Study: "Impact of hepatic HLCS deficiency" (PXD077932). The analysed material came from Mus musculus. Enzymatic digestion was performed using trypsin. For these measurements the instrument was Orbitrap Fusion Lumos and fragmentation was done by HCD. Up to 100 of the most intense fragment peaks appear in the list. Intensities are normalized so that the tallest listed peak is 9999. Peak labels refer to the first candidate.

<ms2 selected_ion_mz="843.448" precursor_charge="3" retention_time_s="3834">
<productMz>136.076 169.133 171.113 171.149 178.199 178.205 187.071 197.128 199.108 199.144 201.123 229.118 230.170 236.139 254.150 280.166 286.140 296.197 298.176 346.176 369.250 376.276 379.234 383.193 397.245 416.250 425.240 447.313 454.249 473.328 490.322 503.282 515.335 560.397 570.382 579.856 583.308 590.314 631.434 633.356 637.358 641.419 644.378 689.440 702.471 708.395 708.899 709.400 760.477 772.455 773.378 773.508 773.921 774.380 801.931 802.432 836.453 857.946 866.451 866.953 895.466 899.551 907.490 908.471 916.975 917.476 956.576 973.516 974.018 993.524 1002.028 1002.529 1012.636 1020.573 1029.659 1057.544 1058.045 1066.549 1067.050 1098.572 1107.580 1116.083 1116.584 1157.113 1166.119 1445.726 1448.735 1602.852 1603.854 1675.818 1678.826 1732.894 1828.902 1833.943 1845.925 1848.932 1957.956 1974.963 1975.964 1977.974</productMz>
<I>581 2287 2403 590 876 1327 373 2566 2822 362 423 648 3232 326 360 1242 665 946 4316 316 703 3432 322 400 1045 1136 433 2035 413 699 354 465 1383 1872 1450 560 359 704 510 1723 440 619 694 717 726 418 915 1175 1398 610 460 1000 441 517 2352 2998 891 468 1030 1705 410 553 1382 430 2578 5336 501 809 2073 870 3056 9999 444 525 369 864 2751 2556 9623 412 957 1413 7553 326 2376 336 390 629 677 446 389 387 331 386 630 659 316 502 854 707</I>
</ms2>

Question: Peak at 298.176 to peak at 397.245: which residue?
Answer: Observed 99.069, residue mass 99.068, matched to valine (V).

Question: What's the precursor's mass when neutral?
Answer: 2527.322 Da, obtained as 3 × (m/z − 1.00728).

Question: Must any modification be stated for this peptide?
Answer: Yes (a TMT 6/10/11-plex tag on K21).

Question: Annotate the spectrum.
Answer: a2 171.113, b2 199.108, cleaved tag 230.170, b3-H2O 280.166, int VEG 286.140, int PVV 296.197, b3 298.176, a4 369.250, y1 376.276, b4-H2O 379.234, b4 397.245, int PVVE 425.240, y2 447.313, y7(2+) 515.335, y3 560.397, y8(2+) 579.856, b6 583.308, y9(2+) 644.378, y4 689.440, y10(2+) 708.899, y10(2+) iso1 709.400, y5 760.477, y12(2+) 801.931, y12(2+) iso1 802.432, y13-NH3(2+) 857.946, y13(2+) 866.451, y13(2+) iso1 866.953, y6-NH3 899.551, b9-H2O 908.471, y14(2+) 916.975, y14(2+) iso1 917.476, y15(2+) 973.516, y16-NH3(2+) 993.524, y16(2+) 1002.028, y7-NH3 1012.636, y7 1029.659, y17-H2O(2+) 1057.544, y17-NH3(2+) 1058.045, y17(2+) 1066.549, y18-NH3(2+) 1107.580, y18(2+) 1116.083, y19-NH3(2+) 1157.113, y12 1602.852, y12 iso1 1603.854

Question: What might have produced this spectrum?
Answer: TPVVEGLTEGEEEELRAELAK[+229.1629]
Estimated probability: 99%

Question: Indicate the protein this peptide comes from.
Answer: Tumor protein D54 (Tpd52l2, Q9CYZ2), residues 35 to 55.